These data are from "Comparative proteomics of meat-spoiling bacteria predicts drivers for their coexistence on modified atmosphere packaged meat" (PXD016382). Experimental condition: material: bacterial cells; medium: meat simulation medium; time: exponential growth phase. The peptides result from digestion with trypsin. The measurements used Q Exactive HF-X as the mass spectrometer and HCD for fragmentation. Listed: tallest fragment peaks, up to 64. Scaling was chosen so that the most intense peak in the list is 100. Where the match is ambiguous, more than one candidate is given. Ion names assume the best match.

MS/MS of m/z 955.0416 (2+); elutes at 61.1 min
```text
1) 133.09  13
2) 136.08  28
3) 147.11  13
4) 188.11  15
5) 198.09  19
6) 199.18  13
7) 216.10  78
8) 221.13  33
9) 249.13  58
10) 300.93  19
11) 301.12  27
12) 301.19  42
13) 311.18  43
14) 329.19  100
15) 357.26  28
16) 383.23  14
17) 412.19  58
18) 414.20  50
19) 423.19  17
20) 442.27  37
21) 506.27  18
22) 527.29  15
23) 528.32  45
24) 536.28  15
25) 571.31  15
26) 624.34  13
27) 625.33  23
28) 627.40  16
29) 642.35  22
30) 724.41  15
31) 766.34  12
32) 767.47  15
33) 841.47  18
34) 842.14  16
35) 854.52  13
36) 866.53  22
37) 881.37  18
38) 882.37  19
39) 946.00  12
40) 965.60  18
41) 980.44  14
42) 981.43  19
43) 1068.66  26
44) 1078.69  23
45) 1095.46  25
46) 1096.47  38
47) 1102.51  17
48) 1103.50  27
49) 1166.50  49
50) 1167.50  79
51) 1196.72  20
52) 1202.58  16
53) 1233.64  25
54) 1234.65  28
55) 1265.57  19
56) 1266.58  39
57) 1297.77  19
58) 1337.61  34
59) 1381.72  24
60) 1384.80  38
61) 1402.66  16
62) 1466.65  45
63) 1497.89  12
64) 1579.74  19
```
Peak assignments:
| m/z | ion |
|---|---|
| 147.11 | y1 |
| 357.26 | y3 |
| 528.32 | y5 |
| 627.40 | y6 |
| 854.52 | y8 |
| 1068.66 | y10 |
| 1196.72 | y11 |
| 1297.77 | y12 |
| 1384.80 | y13 |
| 1497.89 | y14 |
| 249.13 | b2 |
| 412.19 | b3 |
| 221.13 | a2 |
| 136.08 | imm(Y) |
Proposed peptide: TFYLSTQLTNLVGNPIK
Confidence: 0.99
Mass error: +17.3 ppm
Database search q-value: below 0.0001
Measured neutral mass: 1908.069 Da
Likely interfering peptide: NTLIEAVADVDDDLM(+15.99)EK (2+, m/z 953.96): b2 216.10, b3 329.19, y3 423.19, b4 442.27, y4 536.28, b5 571.31, b6 642.35, y6 766.34, y7 881.37, y8 980.44, y9 1095.46, y10 1166.50, y11 1265.57